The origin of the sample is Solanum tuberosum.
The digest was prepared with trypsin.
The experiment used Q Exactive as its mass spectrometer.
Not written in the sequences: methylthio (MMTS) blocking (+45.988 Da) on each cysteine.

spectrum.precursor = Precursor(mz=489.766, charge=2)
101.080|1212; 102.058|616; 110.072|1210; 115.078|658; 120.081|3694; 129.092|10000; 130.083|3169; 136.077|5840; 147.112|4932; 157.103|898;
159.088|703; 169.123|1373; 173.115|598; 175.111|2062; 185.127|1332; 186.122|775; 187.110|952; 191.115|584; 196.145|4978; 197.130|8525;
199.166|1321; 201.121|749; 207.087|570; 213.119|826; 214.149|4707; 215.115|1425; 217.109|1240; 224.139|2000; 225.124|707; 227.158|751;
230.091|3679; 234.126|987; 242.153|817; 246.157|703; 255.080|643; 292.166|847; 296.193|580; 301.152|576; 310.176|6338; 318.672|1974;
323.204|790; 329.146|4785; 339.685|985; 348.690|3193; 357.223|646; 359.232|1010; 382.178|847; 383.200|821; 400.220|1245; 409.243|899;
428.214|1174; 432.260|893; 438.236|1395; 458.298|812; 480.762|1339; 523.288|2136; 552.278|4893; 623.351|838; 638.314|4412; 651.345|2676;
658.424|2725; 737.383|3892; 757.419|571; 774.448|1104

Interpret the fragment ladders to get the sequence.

The neutral mass is 977.517 Da for the 2+ precursor at m/z 489.766.

y ladder as read from the C-terminus, with water plus a proton (19.018) as the base:
y1 147.112: +128.094 = K
y2 310.176: +163.064 = Y
y3 409.243: +99.067 = V
y4 523.288: +114.045 = N
y5 638.314: +115.026 = D
y6 737.383: +99.069 = V
Going from the last y ion to the whole peptide (MH+): 241.14 = a mass that would fit L/I + Q

That gives <gap 241.14>VDNVYK; these steps do not settle the rest.

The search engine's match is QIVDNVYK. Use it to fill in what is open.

241.14 Da is QI, whose residues add up to 241.143.
Total: 977.518 Da calculated, 977.517 Da from the precursor.

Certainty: 0.99
Ion assignments:
imm. Y 136.077
y1 147.112
b2-H2O 224.139
b2-NH3 225.124
b2 242.153
y2-H2O 292.166
y2 310.176
b3-H2O 323.204
VDN internal 329.146
y3 409.243
VDNV internal 428.214
b4-H2O 438.236
precursor-H2O++ 480.762
y4 523.288
b5-H2O 552.278
y5 638.314
b6-H2O 651.345
y6 737.383